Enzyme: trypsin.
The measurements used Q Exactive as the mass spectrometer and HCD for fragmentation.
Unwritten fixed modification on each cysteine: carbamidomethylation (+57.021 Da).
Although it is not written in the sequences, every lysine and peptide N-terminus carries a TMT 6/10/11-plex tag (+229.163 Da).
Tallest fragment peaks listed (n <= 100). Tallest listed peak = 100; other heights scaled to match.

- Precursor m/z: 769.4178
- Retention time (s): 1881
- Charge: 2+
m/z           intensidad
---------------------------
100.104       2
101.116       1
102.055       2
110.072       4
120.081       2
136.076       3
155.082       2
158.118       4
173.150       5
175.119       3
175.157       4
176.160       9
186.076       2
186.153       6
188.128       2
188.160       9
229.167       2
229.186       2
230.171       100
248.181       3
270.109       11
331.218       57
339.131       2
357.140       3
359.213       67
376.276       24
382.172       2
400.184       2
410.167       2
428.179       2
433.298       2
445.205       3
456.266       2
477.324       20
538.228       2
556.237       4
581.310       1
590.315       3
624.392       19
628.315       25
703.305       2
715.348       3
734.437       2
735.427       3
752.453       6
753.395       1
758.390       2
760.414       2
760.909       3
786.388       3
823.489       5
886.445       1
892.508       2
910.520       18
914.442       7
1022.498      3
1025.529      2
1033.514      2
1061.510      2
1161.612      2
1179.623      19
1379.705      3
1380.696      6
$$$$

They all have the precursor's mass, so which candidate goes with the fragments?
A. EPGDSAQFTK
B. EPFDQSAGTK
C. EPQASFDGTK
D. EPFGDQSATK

(A)
The counts of b and y ions that match are 15 for A, 7 for B, 7 for C and 7 for D.

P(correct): 99%
Annotated peaks: imm. E (102.055) | imm. F (120.081) | int(PG) (155.082) | tag ion (230.171) | int(PGD) (270.109) | a1 (331.218) | int(PGDS) (357.140) | b1 (359.213) | y1 (376.276) | int(PGDSA) (428.179) | b2 (456.266) | y2 (477.324) | int(PGDSAQ) (556.237) | y9-H2O++ (581.310) | y9++ (590.315) | y3 (624.392) | b4 (628.315) | b5 (715.348) | y4-H2O (734.437) | y4-NH3 (735.427) | y4 (752.453) | a6 (758.390) | precursor-H2O++ (760.414) | precursor-NH3++ (760.909) | b6 (786.388) | y5 (823.489) | a7 (886.445) | y6-H2O (892.508) | y6 (910.520) | b7 (914.442) | a8 (1033.514) | b8 (1061.510) | y9-H2O (1161.612) | y9 (1179.623)